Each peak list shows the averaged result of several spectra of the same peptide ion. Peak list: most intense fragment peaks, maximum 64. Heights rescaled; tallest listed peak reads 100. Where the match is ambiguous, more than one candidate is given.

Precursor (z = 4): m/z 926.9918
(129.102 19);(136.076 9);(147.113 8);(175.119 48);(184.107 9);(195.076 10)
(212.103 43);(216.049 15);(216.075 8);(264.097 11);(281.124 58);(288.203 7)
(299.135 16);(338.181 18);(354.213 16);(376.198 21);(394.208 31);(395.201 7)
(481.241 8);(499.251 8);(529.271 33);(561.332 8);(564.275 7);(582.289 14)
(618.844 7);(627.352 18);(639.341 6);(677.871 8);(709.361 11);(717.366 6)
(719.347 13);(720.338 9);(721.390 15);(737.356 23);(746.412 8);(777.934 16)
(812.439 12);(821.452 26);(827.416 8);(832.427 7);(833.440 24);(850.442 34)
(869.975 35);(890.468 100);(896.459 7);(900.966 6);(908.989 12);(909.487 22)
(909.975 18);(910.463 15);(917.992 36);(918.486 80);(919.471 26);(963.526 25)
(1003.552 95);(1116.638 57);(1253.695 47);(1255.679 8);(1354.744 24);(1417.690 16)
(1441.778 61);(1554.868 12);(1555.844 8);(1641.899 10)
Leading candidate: VN(deam)ELAEELGADVVVIGSRNPSISTHLLGSNASSVIR
Confidence: uncertain
Alternatives: VNELAEELGADVVVIGSRN(deam)PSISTHLLGSNASSVIR - outside chance
Source protein: Universal stress protein UP12 (uspG, P39177)
Organism: Escherichia coli
Ion assignments (best match):
175.12  y1
184.11  int NP-28
212.10  int NP
281.12  int NPS-18
288.20  y2
299.14  int NPS
561.33  y5
618.84  y12-17^2+
627.35  y12^2+
677.87  y13^2+
721.39  y14^2+
746.41  y7
777.93  y15^2+
812.44  y16-18^2+
821.45  y16^2+
833.44  y8
869.98  y17^2+
890.47  y9
1003.55  y10
1116.64  y11
1253.70  y12
1354.74  y13
1441.78  y14
1554.87  y15
1641.90  y16

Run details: Sampled organism(s): Escherichia coli. Method used for fragmentation: HCD.